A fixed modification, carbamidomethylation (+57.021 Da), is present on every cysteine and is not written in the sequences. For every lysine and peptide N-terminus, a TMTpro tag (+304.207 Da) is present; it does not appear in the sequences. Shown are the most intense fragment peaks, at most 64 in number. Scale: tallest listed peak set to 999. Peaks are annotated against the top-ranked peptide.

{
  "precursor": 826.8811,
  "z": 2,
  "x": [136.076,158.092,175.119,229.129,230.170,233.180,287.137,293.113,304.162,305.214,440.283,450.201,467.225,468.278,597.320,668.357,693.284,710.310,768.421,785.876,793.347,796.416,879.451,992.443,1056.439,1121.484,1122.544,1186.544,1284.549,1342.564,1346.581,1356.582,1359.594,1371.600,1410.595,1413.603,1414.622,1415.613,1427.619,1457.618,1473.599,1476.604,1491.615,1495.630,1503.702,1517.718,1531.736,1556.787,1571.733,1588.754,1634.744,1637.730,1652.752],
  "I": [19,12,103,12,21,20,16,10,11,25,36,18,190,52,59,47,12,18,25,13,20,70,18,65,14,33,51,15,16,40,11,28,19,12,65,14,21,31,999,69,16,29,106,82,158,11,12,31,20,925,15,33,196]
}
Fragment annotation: 1652.752: prec, 467.225: y3, 175.119: y1, 796.416: b4, 992.443: y8-CH4SO, 597.320: b2, 468.278: b1, 1122.544: b7-CH4SO, 668.357: b3, 440.283: a1, 1121.484: y9-CH4SO, 305.214: whole tag, 768.421: a4, 793.347: y6-CH4SO, 136.076: immonium Y, 879.451: b5-CH4SO, 450.201: y3-NH3, 710.310: y5, 287.137: y2-NH3, 1186.544: b7, 1056.439: y8, 158.092: y1-NH3, 693.284: y5-NH3, 304.162: y2
ID: YEAQM[+15.9949]QDYER 99%
Mods: oxidation on M5
Formula: C64[13C]7H106N16[15N]2O25S
Calculated monoisotopic mass: 1651.7473 Da
Mass error: +0.2 ppm
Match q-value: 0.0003
Species: Python bivittatus
Neutral mass: 1651.748 Da
Order not fixed by the main ion series: Q6-D7

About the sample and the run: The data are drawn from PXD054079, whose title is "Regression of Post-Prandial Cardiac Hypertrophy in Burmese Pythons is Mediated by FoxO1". Material from Python bivittatus was analysed. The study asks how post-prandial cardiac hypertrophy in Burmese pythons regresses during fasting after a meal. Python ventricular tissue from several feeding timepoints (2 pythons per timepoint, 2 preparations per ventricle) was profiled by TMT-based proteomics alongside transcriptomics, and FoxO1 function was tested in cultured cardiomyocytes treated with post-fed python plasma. Experimental condition: material: heart ventricle tissue; mixed: pooled feeding timepoints (TMT multiplex). enzyme=trypsin. Run on Q Exactive HF-X. Fragment peaks have been charge-reduced to 1+ wherever their charge could be determined.